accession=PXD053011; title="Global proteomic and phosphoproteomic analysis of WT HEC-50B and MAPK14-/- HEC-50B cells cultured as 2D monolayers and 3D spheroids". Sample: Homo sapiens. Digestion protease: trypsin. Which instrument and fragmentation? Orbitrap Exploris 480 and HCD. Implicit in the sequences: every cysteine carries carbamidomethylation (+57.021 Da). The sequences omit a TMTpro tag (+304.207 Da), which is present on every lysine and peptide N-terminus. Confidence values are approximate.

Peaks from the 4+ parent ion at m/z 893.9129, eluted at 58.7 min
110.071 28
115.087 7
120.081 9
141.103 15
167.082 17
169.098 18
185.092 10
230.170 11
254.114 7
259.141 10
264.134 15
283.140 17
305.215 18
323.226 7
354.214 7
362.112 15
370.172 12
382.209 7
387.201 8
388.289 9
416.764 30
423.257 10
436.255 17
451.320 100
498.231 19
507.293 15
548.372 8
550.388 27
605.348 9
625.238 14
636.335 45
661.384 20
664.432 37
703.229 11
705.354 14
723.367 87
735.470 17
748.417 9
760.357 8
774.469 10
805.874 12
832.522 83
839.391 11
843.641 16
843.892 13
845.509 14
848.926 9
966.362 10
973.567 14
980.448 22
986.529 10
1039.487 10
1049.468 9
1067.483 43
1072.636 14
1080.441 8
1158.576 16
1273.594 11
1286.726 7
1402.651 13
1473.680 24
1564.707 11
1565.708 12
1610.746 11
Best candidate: MAESPCSPSGQQPPS(+79.97)PPS(+79.97)PDELPANVK, very likely
Mods: phosphorylation on S15 and phosphorylation on S18
Elemental formula: C134[13C]14H238N34[15N]4O55P2S2
Calculated mass: 3571.6262 Da
Bonds covered: 13 of 26
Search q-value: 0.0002
Protein: Protein scribble homolog (SCRIB, Q14160)
Position in protein: 1292-1318
Taxon: Homo sapiens
Observed mass: 3571.622 Da
Residues whose order the peaks leave open: P5-C6, P8-Q12, P13-S18, P19-L22
What each peak is:
- 451.32: y1 +K
- 550.39: y2 +V
- 664.43: y3 +N
- 735.47: y4 +A
- 832.52: y5 +P
- 416.76: y5^2
- 1286.73: y9
- 436.26: b1 +M
- 507.29: b2 +A
- 636.34: b3 +E
- 723.37: b4 +S
- 980.45: b6 +PC
- 1067.48: b7 +S
- 1564.71: b12
- 705.35: b4-H2O
- 1049.47: b7-H2O
- 1039.49: a7
- 141.10: int. PA-CO
- 167.08: int. SP-H2O
- 169.10: int. PA
- 185.09: int. SP
- 283.14: int. PAN
- 362.11: int. PPS(+79.97)
- 370.17: int. PSGQ
- 382.21: int. PANV
- 498.23: int. PSGQQ
- 305.22: cleaved tag
- 1565.71: b12 isotope